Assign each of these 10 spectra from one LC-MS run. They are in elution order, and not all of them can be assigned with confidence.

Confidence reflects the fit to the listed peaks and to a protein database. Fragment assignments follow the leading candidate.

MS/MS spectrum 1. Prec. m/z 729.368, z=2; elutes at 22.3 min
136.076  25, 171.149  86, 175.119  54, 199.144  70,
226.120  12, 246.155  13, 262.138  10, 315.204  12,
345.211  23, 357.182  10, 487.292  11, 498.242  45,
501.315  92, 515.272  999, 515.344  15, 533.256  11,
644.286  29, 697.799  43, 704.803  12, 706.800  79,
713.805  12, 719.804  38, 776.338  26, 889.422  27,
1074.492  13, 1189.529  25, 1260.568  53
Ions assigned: 262.138 is y2 +DK, 533.256 is y5 +DGV, 776.338 is y7 +NE, 889.422 is y8 +L, 1074.492 is y10 +GQ, 199.144 is b2 +VV, 644.286 is y6-18, 171.149 is a2
Putative peptide: VVANGQLNEDGVDK
Estimated confidence: 0.90
Calculated mass: 1456.7158 Da; From protein: Trans-1,2-dihydrobenzene-1,2-diol dehydrogenase (PSYICH_LOCUS4886, A0A9P0CIA7); Organism: Psylliodes chrysocephalus; Neutral mass: 1456.721 Da

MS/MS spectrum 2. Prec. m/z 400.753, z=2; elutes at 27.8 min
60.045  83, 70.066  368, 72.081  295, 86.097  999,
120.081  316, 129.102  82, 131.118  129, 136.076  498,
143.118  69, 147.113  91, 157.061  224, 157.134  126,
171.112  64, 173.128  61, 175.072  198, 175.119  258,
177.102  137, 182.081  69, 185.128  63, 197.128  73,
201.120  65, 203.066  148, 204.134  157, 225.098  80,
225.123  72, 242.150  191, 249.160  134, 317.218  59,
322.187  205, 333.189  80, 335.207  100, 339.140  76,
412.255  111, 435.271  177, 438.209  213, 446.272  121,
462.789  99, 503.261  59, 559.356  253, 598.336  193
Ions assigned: 175.119 is y1 +R, 333.189 is y3 +TG, 446.272 is y4 +L, 559.356 is y5 +L, 242.150 is b2 +IQ, 335.207 is y6-18^2, 225.123 is b2-17, 86.097 is imm L/I
Putative peptide: IQLLTGR
Estimated confidence: 0.65
Also possible: something else (0.35)
Neutral mass: 799.491 Da

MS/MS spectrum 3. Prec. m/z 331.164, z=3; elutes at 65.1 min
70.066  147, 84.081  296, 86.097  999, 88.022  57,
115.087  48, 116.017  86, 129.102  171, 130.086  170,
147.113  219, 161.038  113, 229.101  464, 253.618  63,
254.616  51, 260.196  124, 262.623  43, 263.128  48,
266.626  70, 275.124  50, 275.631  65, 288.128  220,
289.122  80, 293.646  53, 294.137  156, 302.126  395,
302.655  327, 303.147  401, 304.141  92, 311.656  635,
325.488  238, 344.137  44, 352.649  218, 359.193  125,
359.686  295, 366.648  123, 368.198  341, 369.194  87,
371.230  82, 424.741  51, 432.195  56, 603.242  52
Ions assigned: 147.113 is y1 +K, 260.196 is y2 +L, 603.242 is b4, 129.102 is y1-18, 130.086 is y1-17, 371.230 is y3-18, 325.488 is p-17^3, 84.081 is imm K-17, 86.097 is imm L/I
Putative peptide: FYYEELK
Estimated confidence: 0.65
Also possible: something else (0.35)
Neutral mass: 990.470 Da

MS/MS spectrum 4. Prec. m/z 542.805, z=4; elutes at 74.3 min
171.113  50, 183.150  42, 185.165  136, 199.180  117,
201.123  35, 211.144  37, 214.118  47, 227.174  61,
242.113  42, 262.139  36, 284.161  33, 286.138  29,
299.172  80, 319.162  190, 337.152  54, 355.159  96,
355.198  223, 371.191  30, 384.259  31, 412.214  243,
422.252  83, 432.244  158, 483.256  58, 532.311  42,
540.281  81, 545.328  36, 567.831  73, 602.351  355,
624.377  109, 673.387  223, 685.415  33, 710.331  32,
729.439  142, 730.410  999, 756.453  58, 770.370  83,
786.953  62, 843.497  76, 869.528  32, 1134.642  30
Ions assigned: no ion series assigned
Putative peptide: no reliable match
Neutral mass: 2167.191 Da

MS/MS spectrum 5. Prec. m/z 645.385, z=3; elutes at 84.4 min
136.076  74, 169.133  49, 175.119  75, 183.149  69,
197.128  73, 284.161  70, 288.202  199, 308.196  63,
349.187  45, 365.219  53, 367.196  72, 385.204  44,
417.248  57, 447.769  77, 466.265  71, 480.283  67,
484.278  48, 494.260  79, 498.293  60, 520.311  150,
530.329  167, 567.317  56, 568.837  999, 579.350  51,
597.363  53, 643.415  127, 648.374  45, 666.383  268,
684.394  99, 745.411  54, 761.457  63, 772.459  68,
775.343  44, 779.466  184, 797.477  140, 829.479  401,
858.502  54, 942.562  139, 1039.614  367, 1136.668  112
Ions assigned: no ion series assigned
Putative peptide: none found
Neutral mass: 1933.133 Da

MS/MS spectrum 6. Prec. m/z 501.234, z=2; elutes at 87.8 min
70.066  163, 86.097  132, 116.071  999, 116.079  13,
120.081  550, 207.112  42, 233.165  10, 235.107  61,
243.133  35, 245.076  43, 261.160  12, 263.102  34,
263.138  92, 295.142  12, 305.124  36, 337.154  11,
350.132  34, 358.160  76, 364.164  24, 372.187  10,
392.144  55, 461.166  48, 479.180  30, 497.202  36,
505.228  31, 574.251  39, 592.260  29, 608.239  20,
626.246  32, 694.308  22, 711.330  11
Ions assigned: 116.071 is y1 +P, 263.138 is y2 +F, 235.107 is b2 +FS, 497.202 is b4 +FD, 626.246 is b5 +E, 364.164 is b3-18, 608.239 is b5-18, 207.112 is a2, 233.165 is int(LF-28), 243.133 is int(EL), 245.076 is int(DE), 261.160 is int(LF), 263.102 is int(FD), 350.132 is int(SFD), 358.160 is int(DEL), 392.144 is int(FDE), 479.180 is int(SFDE), 505.228 is int(FDEL), 70.066 is imm P, 86.097 is imm L/I, 120.081 is imm F
Putative peptide: FSFDELFP
Estimated confidence: 0.85
Also possible: something else (0.15)
Calculated mass: 1000.4542 Da; From protein: Uncharacterized protein (PSYICH_LOCUS333, A0A9P0G6H4); Organism: Psylliodes chrysocephalus; Neutral mass: 1000.453 Da

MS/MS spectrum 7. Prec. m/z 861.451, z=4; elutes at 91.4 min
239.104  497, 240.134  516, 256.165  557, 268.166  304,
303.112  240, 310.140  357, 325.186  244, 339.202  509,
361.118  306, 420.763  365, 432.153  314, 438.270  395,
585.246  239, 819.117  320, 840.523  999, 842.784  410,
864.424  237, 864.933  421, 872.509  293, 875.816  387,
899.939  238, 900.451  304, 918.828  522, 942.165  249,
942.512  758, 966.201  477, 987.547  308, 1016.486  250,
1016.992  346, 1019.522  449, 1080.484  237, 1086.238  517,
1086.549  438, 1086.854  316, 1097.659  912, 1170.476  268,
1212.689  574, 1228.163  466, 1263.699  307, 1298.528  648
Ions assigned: no ion series assigned
Putative peptide: none found
Neutral mass: 3441.775 Da

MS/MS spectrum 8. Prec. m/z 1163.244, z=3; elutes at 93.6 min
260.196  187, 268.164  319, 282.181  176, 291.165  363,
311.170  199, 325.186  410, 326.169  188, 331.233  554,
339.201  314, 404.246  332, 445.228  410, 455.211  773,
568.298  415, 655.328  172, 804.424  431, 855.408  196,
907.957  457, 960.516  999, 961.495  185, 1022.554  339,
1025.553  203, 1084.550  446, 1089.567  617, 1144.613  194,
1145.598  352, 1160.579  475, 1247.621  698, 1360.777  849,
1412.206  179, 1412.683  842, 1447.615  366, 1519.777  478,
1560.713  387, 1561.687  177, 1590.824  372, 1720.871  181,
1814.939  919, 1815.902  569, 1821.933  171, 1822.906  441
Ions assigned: 260.196 is y2 +LK, 331.233 is y3 +A, 804.424 is y7, 960.516 is y9 +GV, 1089.567 is y10 +E, 1160.579 is y11 +A, 1247.621 is y12 +S, 1814.939 is y17, 907.957 is y17^2, 1447.615 is b13, 1560.713 is b14 +I, 326.169 is int(IPD), 455.211 is int(PDIE), 568.298 is int(PDIEL), 655.328 is int(PDIELS)
Putative peptide: IEEGTVSLEDMENIIPDIELSAEGVDQMVALK
Estimated confidence: 0.90
Calculated mass: 3486.6997 Da; From protein: PWWP domain-containing protein (PSYICH_LOCUS14805, A0A9P0GLU6); Organism: Psylliodes chrysocephalus; Neutral mass: 3486.710 Da

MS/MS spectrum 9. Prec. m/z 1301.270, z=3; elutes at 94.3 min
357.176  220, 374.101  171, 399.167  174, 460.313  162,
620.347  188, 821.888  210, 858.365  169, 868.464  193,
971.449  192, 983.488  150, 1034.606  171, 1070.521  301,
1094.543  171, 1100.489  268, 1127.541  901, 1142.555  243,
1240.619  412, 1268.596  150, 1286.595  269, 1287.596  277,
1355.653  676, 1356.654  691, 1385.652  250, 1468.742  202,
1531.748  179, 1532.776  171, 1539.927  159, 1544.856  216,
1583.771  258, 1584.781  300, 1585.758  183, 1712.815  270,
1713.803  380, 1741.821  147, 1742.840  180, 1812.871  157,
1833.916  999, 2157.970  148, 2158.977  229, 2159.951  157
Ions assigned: no ion series assigned
Putative peptide: none found
Neutral mass: 3900.788 Da

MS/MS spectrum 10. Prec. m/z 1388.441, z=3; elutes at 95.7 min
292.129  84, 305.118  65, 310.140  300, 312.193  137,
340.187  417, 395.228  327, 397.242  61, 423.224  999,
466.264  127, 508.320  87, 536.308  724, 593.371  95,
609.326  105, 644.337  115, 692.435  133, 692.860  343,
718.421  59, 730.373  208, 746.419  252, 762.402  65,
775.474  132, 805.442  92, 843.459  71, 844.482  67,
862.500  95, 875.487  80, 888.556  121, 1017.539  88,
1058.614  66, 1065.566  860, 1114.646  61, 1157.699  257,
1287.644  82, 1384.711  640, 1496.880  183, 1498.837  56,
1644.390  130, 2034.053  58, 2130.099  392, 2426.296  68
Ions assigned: no ion series assigned
Putative peptide: no reliable match
Neutral mass: 4162.301 Da

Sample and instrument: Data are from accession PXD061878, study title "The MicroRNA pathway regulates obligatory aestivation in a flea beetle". Species sampled: Psylliodes chrysocephalus. The sample: material: whole body, adult females (pool of 4). Proteins were cut into peptides with trypsin. Acquisition: HCD on Q Exactive.